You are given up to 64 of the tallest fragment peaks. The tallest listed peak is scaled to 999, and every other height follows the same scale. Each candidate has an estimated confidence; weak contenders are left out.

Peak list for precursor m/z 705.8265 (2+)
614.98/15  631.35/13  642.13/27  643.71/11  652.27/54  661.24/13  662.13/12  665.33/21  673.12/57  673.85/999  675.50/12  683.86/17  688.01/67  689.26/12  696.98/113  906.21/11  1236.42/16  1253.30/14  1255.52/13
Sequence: [+229.1629]-M[+15.9949]QC[+57.0215]WQQER (moderate)
Observed mass: 1409.638 Da
Peak labels:
b3+ 665.33
parent-H2O++ 696.98
b7+ 1236.42

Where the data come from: In terms of species, the sample is from Homo sapiens. Sample conditions: material: cells (streptavidin-enriched proximity-labeled proteins); genotype: doxycycline-inducible AT1R-APEX overexpression; extract: biotin-streptavidin enrichment; method: TMT multiplexed labeling, Orbitrap. Enzymatic digestion was performed using trypsin. Fragmentation | CID. Expect fragment mass errors of up to 0.5 m/z.